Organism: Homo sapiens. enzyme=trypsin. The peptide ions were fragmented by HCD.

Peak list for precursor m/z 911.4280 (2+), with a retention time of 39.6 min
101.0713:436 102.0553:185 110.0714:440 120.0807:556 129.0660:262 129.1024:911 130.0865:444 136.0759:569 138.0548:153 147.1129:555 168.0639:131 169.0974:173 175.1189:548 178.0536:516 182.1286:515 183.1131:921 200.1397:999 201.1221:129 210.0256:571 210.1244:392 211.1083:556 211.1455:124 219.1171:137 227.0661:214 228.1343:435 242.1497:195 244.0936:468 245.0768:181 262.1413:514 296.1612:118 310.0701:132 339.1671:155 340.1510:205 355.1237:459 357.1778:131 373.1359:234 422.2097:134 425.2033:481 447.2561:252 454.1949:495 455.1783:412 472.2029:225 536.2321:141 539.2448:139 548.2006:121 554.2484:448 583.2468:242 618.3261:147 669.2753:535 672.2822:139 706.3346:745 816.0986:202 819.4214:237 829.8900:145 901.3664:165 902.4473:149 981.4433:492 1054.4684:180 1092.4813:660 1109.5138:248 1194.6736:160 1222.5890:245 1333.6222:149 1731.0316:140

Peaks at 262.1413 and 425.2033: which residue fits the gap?
That is a gap of 163.0620, so it matches tyrosine (Y) (residue mass 163.0633).

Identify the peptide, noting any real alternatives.
- QVEDQIQALQDEYDK, 0.99

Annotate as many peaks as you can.
101.0713	a(1)
102.0553	immonium E
129.1024	y(1)-H2O
130.0865	y(1)-NH3
136.0759	immonium Y
147.1129	y(1)
200.1397	a(2)
210.1244	b(2)-H2O
211.1083	b(2)-NH3
227.0661	internal-ED-H2O
228.1343	b(2)
242.1497	internal-QI
244.0936	internal-DQ
245.0768	internal-ED
262.1413	y(2)
339.1671	b(3)-H2O
340.1510	b(3)-NH3
355.1237	internal-EDQ-H2O
357.1778	b(3)
373.1359	internal-EDQ
425.2033	y(3)
454.1949	b(4)-H2O
455.1783	b(4)-NH3
472.2029	b(4)
536.2321	y(4)-H2O
554.2484	y(4)
583.2468	b(5)-NH3
669.2753	y(5)
981.4433	y(8)
1092.4813	y(9)-NH3
1109.5138	y(9)
1222.5890	y(10)
1333.6222	y(11)-NH3

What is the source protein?
Dynein axonemal heavy chain 6 (DNAH6, Q9C0G6), residues 2928 to 2942.

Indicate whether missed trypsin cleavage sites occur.
None present.